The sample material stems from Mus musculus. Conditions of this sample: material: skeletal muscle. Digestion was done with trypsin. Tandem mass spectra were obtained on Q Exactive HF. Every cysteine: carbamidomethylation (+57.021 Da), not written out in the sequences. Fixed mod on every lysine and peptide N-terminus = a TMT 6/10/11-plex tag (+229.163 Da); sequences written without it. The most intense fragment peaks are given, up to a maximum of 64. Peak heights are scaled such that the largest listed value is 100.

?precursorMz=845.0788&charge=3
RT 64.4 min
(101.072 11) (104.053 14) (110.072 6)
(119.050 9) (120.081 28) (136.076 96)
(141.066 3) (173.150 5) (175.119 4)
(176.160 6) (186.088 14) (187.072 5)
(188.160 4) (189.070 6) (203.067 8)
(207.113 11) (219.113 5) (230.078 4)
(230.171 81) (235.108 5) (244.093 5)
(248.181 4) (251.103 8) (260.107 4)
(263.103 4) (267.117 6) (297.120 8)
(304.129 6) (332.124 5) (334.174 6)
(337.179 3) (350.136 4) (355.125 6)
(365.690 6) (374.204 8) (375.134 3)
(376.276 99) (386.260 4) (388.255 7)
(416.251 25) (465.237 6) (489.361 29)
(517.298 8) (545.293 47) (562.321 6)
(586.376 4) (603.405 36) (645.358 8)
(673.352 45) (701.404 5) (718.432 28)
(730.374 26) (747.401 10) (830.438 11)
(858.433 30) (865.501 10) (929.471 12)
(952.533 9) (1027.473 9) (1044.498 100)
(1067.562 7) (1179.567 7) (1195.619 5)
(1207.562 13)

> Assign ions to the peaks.
101.07,immonium Q
104.05,immonium M
120.08,immonium F
136.08,immonium Y
186.09,int. QG
187.07,int. AD
189.07,int. MG
203.07,int. DS
207.11,int. SF-CO
230.08,int. DN
230.17,tag ion
235.11,int. SF
244.09,int. GAD
260.11,int. MGA
263.10,int. FD
350.14,int. ADY
375.13,int. MGAD
376.28,y1
388.26,a1
416.25,b1
489.36,y2
517.30,a2
545.29,b2
586.38,y3-NH3
603.41,y3
645.36,a3
673.35,b3
701.40,y4-NH3
718.43,y4
730.37,b4
830.44,a5
858.43,b5
865.50,y5
929.47,b6
952.53,y6
1027.47,b7-NH3
1044.50,b7
1067.56,y7
1179.57,a8
1195.62,y9
1207.56,b8

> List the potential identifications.
WEQGQADYMGADSFDNIK
How sure: 99%

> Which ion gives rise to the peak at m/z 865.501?
m/z 865.501 is y5: the last 5 residues (FDNIK), charge 1+.

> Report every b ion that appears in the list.
b1, b2, b3, b4, b5, b6, b7 and b8.

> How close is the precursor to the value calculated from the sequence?
The expected m/z is 845.0738, making the error +5.9 ppm.